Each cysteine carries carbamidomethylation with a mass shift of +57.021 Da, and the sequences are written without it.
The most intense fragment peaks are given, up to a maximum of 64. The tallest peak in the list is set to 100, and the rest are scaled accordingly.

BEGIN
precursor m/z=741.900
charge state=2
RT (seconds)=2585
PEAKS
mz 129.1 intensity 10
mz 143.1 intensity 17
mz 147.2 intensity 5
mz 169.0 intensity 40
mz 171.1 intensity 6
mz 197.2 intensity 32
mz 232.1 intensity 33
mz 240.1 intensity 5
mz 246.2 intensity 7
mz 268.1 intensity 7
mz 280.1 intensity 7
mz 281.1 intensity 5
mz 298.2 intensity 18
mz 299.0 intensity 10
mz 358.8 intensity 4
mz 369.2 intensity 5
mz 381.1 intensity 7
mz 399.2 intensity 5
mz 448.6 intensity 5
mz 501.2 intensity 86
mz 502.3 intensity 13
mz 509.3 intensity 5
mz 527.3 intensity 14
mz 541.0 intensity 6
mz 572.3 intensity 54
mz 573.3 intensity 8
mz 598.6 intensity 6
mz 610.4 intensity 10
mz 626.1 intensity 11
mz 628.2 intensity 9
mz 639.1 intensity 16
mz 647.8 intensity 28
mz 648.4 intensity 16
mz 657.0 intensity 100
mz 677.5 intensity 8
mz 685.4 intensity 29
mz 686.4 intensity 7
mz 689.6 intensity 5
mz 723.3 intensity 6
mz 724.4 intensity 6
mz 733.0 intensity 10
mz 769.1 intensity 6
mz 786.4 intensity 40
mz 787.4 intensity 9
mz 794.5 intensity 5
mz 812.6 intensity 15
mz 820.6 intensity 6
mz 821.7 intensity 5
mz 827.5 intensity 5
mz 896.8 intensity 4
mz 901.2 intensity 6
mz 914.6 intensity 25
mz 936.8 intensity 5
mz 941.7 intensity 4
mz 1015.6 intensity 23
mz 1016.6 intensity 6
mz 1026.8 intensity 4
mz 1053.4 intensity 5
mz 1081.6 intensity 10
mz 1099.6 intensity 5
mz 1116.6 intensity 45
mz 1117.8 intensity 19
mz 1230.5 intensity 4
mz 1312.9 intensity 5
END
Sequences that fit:
1. AVPVTTQTLAPGDGR (confidence 99%)
PTMs: none; Elemental formula: C63H107N19O22; Monoisotopic mass: 1481.7838 Da; Intensity explained: 59%; Backbone bonds with an ion: 10 of 14; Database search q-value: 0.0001; Measured neutral mass: 1481.785 Da; Order not shown by the fragments: A1-V2, P11-D13, G14-R15
Fragment ions:
232.1 y2
501.2 y5
572.3 y6
685.4 y7
786.4 y8
914.6 y9
1015.6 y10
1116.6 y11
1312.9 y13
657.0 y13(2+)
171.1 b2
268.1 b3
1099.6 y11-NH3
143.1 a2
240.1 a3
733.0 precursor-H2O(2+)
502.3 y5 isotope
573.3 y6 isotope
686.4 y7 isotope
787.4 y8 isotope
1016.6 y10 isotope
1117.8 y11 isotope

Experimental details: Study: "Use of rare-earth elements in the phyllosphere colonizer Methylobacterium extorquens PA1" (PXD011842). The sample material stems from Methylorubrum extorquens PA1. The sample: strain: PA1; material: bacterial cells; setting: in planta (Arabidopsis thaliana phyllosphere). enzyme=trypsin. The instrument in this experiment was Orbitrap Fusion; ions were fragmented by HCD. The fragment scans are low resolution (about ±0.5 m/z).